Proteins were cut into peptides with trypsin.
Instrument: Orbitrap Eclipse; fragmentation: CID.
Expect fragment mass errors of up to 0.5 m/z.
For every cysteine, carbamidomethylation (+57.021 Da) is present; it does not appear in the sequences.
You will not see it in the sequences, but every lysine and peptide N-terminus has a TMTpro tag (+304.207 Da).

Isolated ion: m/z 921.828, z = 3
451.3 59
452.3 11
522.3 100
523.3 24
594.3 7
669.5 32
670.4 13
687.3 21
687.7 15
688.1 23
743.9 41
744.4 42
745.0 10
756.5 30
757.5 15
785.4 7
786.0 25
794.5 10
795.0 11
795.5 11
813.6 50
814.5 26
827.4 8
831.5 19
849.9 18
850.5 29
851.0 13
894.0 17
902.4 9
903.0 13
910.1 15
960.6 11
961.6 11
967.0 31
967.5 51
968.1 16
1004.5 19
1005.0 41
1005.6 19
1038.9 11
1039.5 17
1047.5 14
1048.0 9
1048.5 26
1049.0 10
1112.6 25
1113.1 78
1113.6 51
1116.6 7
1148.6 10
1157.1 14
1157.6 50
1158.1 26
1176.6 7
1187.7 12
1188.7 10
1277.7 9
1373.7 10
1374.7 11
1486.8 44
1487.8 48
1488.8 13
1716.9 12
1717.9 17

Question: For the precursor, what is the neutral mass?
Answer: First m/z − 1.00728, then × 3: 2762.462 Da.

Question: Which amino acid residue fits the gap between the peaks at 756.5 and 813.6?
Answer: The gap amounts to 57.1; the matching residue is glycine (G) at residue mass 57.0.

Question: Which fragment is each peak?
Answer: 451.3 [y1 +K], 522.3 [y2 +A], 669.5 [y3 +F], 756.5 [y4 +S], 813.6 [y5 +G], 960.6 [y6 +F], 1047.5 [y7 +S], 1176.6 [y8 +E], 1277.7 [y9 +T], 967.0 [y16^2+], 831.5 [b6], 1116.6 [b9 +GDL], 1187.7 [b10 +A], 594.3 [b10^2+], 1373.7 [b12 +DA], 687.3 [b12^2+], 1486.8 [b13 +I], 744.4 [b13^2+], 794.5 [b14^2+ +T], 1716.9 [b15 +E], 902.4 [b16^2+ +S], 1004.5 [b18^2+ +FG], 1048.5 [b19^2+ +S], 1157.1 [b21^2+ +FA], 795.5 [y5-H2O], 785.4 [b14-H2O^2+], 849.9 [b15-H2O^2+], 1112.6 [b20-H2O^2+], 452.3 [y1 M+1], 523.3 [y2 M+1], 670.4 [y3 M+1], 757.5 [y4 M+1], 814.5 [y5 M+1], 1188.7 [b10 M+1], 1487.8 [b13 M+1]

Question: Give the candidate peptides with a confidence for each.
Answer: LAADGVGDLADAITESFGSFAK 99%

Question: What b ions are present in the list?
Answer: b6, b9, b10, b12, b13, b14, b15, b16, b18, b19 and b21.

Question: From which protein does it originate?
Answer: Superoxide dismutase (KY5_2762, A0A291Q7L3), residues 95 to 116.